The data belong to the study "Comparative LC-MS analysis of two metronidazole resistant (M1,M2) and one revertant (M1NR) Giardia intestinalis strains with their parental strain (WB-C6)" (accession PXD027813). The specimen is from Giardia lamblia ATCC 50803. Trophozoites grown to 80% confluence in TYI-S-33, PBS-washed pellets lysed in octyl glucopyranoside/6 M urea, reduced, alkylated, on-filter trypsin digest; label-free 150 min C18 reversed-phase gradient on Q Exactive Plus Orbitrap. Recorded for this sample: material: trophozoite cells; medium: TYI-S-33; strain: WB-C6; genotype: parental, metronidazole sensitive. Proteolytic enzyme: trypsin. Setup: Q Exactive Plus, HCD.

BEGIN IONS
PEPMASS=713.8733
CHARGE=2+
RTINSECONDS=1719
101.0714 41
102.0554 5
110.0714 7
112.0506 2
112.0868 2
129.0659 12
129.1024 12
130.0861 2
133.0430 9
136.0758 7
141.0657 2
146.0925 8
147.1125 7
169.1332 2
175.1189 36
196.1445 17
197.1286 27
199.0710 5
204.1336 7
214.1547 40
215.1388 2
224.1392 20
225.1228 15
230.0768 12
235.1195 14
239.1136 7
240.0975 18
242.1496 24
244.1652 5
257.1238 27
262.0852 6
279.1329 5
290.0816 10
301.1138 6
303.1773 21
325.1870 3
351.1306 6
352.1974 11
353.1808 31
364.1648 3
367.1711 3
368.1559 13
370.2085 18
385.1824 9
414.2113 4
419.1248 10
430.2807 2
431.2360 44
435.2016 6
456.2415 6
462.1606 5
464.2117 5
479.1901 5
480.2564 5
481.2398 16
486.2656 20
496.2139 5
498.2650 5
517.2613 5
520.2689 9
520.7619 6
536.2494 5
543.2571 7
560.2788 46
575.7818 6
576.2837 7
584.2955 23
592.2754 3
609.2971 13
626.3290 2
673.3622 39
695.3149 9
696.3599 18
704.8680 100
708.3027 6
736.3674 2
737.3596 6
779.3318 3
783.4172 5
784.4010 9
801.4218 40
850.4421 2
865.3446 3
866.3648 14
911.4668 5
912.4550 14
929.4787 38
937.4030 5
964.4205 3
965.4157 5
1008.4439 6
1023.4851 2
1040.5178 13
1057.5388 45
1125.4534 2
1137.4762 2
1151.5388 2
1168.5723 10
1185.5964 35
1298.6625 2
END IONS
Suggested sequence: QLQQQQLEQQR
How sure: secure
Formula: C58H99N21O21 | Error: -0.3 ppm | Share of listed intensity explained: 68% | Bonds covered: 9 of 10 | Observed mass: 1425.732 Da
Fragment matches: 704.8680 = parent-H2O²⁺, 560.2788 = y4, 1057.5388 = y8, 431.2360 = y3, 101.0714 = a1, 801.4218 = y6, 214.1547 = a2, 673.3622 = y5, 929.4787 = y7, 175.1189 = y1, 1185.5964 = y9, 353.1808 = b3-NH3, 257.1238 = int QQ, 242.1496 = b2, 584.2955 = y9-H2O²⁺, 303.1773 = y2, 224.1392 = b2-H2O, 370.2085 = b3, 481.2398 = b4-NH3, 225.1228 = b2-NH3, 912.4550 = y7-NH3, 609.2971 = b5-NH3, 1040.5178 = y8-NH3, 352.1974 = b3-H2O, 1168.5723 = y9-NH3, 385.1824 = int QQQ, 520.2689 = y8-H2O²⁺, 784.4010 = y6-NH3, 543.2571 = y4-NH3, 456.2415 = y7-H2O²⁺, 520.7619 = y8-NH3²⁺, 737.3596 = b6-NH3, 911.4668 = y7-H2O, 480.2564 = b4-H2O, 783.4172 = y6-H2O, 498.2650 = b4, 102.0554 = immonium E, 414.2113 = y3-NH3, 736.3674 = b6-H2O, 626.3290 = b5, 850.4421 = b7-NH3, 112.0868 = immonium R-NH3